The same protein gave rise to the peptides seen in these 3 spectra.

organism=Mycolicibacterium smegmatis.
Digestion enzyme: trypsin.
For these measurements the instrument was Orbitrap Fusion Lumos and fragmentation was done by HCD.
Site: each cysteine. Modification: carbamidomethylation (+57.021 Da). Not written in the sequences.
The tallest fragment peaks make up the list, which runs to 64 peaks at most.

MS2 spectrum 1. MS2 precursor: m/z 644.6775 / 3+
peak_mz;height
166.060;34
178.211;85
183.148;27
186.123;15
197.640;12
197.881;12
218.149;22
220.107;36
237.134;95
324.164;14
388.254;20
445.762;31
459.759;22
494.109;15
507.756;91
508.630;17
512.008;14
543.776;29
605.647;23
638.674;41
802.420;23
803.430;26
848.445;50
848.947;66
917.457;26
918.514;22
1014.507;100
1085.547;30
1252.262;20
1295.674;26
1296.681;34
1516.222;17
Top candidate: VHSQGKPIAPDADLDGLAK
Conf.: 99%
Annotated peaks: 186.123 [int GK]; 218.149 [y2]; 237.134 [b2]; 324.164 [b3]; 388.254 [y4]; 459.759 [b9(2+)]; 507.756 [y10(2+)]; 638.674 [precursor-H2O(3+)]; 802.420 [y8]; 848.445 [y17(2+)]; 848.947 [y17(2+)+i]; 917.457 [y9]; 918.514 [b9]; 1014.507 [y10]; 1085.547 [y11]; 1295.674 [y13]; 1296.681 [y13+i]

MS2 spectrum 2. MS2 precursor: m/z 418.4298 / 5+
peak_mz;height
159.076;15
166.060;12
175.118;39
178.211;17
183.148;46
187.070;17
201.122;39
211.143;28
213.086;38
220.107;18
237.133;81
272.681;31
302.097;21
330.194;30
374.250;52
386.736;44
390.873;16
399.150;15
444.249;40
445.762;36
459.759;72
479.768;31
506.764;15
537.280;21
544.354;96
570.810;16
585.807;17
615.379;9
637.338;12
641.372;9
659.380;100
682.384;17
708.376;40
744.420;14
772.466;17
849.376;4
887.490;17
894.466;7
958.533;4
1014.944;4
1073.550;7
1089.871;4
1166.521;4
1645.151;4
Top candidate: VHSQGKPIAPDADLDGLAKR
Conf.: 99%
Annotated peaks: 159.076 [int DA-CO]; 175.118 [y1]; 183.148 [int PI-CO]; 187.070 [int DA]; 211.143 [int PI]; 213.086 [int PD]; 237.133 [b2]; 272.681 [y5(2+)]; 302.097 [int DAD]; 330.194 [y6(2+)]; 374.250 [y3]; 386.736 [y7(2+)]; 390.873 [y11(3+)]; 399.150 [int PDAD]; 444.249 [y8(2+)]; 459.759 [b9(2+)]; 479.768 [y9(2+)]; 537.280 [y10(2+)]; 544.354 [y5]; 585.807 [y11(2+)]; 637.338 [b6]; 641.372 [y6-H2O]; 659.380 [y6]; 772.466 [y7]; 887.490 [y8]; 958.533 [y9]; 1073.550 [y10]

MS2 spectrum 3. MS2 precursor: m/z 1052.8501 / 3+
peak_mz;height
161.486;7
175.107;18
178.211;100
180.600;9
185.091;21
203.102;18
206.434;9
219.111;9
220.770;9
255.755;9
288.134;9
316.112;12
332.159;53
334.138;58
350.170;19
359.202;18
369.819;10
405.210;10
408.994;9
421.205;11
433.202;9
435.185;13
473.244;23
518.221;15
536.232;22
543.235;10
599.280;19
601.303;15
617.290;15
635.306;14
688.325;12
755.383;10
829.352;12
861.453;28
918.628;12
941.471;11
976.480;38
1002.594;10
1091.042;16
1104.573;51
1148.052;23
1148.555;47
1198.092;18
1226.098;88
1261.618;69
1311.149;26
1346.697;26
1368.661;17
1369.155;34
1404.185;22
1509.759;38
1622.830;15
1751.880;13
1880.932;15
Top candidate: TTFADVAGVDEAVEELYEIKDFLQNPSR
Conf.: 99%
Annotated peaks: 175.107 [a2]; 185.091 [b2-H2O]; 203.102 [b2]; 219.111 [int FA]; 316.112 [int DEA]; 332.159 [b3-H2O]; 334.138 [int FAD]; 350.170 [b3]; 359.202 [y3]; 421.205 [b4]; 435.185 [int TFAD]; 473.244 [y4]; 518.221 [b5-H2O]; 536.232 [b5]; 601.303 [y5]; 617.290 [b6-H2O]; 635.306 [b6]; 688.325 [b7-H2O]; 755.383 [y12(2+)]; 861.453 [y7]; 976.480 [y8]; 1104.573 [y9]; 1148.052 [y19(2+)]; 1148.555 [y19(2+)+i]; 1226.098 [y21(2+)]; 1261.618 [y22(2+)]; 1311.149 [y23(2+)]; 1346.697 [y11]; 1368.661 [y24(2+)]; 1369.155 [y24(2+)+i]; 1404.185 [y25(2+)]; 1509.759 [y12]; 1622.830 [y13]; 1751.880 [y14]; 1880.932 [y15]

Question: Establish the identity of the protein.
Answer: ATP-dependent zinc metalloprotease FtsH (ftsH, I7GG40).

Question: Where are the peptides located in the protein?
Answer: TTFADVAGVDEAVEELYEIKDFLQNPSR (160-187), VHSQGKPIAPDADLDGLAK (344-362), VHSQGKPIAPDADLDGLAKR (344-363).

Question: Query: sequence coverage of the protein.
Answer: In residues: 48 of 770, or 6%.